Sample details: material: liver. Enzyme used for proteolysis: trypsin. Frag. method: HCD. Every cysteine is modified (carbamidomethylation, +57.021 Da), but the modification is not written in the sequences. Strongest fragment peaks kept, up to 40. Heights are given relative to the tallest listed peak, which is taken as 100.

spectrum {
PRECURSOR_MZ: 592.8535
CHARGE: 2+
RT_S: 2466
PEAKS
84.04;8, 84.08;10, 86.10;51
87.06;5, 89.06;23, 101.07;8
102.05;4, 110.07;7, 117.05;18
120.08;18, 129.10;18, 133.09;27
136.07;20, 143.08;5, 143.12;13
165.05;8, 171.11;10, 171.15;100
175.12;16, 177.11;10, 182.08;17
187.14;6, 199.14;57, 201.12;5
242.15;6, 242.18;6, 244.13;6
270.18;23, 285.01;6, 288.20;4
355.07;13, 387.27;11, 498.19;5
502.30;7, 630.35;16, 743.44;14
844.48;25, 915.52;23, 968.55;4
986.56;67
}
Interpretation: VVAATLQDVIR 0.99
Mods: none; Calculated mass: 1183.6925 Da; Error: -0.0 ppm; Share of listed intensity explained: 69%; Cleavages seen: 9 of 10; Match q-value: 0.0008; Observed mass: 1183.692 Da
Peak identities: 175.12 y1 +R, 288.20 y2 +I, 387.27 y3 +V, 502.30 y4 +D, 630.35 y5 +Q, 743.44 y6 +L, 844.48 y7 +T, 915.52 y8 +A, 986.56 y9 +A, 199.14 b2 +VV, 270.18 b3 +A, 968.55 y9-H2O, 171.15 a2, 242.18 a3, 143.08 int(AA), 143.12 int(VA-CO), 171.11 int(VA), 242.15 int(LQ), 244.13 int(AAT), 84.04 Imm-Q-NH3, 86.10 Imm-L/I, 101.07 Imm-Q